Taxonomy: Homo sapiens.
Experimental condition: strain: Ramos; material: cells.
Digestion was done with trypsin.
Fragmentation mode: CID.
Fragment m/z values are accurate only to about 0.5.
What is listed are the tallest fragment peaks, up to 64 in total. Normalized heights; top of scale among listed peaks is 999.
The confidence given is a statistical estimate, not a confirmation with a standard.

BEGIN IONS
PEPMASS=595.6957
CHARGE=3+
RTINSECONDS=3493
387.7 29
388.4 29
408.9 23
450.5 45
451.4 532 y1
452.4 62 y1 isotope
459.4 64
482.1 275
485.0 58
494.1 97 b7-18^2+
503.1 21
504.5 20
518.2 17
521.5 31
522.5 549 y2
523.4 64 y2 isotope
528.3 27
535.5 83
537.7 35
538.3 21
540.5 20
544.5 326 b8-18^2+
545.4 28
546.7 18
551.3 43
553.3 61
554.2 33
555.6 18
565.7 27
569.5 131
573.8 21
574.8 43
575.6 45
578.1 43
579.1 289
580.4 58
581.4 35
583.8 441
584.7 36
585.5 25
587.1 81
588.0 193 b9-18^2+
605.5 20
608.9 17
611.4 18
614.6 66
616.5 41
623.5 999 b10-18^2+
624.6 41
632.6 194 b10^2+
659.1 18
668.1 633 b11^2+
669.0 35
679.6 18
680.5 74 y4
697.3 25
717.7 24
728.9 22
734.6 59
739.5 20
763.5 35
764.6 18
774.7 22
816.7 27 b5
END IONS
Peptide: (+304.21)-AVEIVTSTSAAK(+304.21) (0.90)
Chemical formula: C66[13C]14H139N15[15N]4O25; Theoretical neutral mass: 1784.0541 Da; Share of listed intensity explained: 57%; Cleavages seen: 4 of 11; Source protein: Zinc finger protein 638 (ZNF638, Q14966); Position in protein: 783-794; Protein's organism: Homo sapiens; Residues whose order the peaks leave open: A1-V5, T6-T8, S9-A10